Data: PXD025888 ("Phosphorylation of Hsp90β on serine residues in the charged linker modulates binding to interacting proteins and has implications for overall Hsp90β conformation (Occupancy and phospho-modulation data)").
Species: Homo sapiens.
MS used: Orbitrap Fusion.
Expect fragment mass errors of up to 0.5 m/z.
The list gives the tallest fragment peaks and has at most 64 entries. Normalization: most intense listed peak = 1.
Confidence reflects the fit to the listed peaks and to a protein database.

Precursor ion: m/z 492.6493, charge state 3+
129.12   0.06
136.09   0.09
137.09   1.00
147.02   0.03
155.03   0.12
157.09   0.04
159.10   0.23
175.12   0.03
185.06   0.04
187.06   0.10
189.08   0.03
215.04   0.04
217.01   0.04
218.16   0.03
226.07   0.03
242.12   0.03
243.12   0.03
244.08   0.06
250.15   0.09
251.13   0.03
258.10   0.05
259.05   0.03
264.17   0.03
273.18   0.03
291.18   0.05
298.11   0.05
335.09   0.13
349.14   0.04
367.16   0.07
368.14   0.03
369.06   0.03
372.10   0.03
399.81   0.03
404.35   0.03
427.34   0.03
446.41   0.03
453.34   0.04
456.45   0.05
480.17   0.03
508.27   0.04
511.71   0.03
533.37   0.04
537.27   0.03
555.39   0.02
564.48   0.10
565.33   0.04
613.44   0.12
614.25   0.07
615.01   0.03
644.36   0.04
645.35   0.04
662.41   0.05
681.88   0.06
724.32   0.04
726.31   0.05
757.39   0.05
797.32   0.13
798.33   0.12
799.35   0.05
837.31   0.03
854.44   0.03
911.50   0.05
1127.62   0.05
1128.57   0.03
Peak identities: 155.03 y1, 291.18 y2, 404.35 y3, 533.37 y4, 662.41 y5, 399.81 y6^2+, 911.50 y7, 456.45 y7^2+, 1127.62 y9, 564.48 y9^2+, 681.88 y11^2+, 250.15 b2, 349.14 b3, 175.12 b3^2+, 137.09 y1-H2O, 273.18 y2-H2O, 644.36 y5-H2O, 1128.57 y9 isotope
Proposed peptides:
- LK(+8)VSELK(+8)EELK(+8)K(+8) | 0.99
Modified residues: a heavy SILAC label on K2, a heavy SILAC label on K7, a heavy SILAC label on K11 and a heavy SILAC label on K12
Chemical formula: C41[13C]24H118N8[15N]8O20
Monoisotopic mass: 1474.9276 Da
Precursor mass error: -1.1 ppm
Intensity explained: 44%
Protein: Heterogeneous nuclear ribonucleoprotein U (HNRNPU, Q00839)
Stretches of unproven order: S4-E5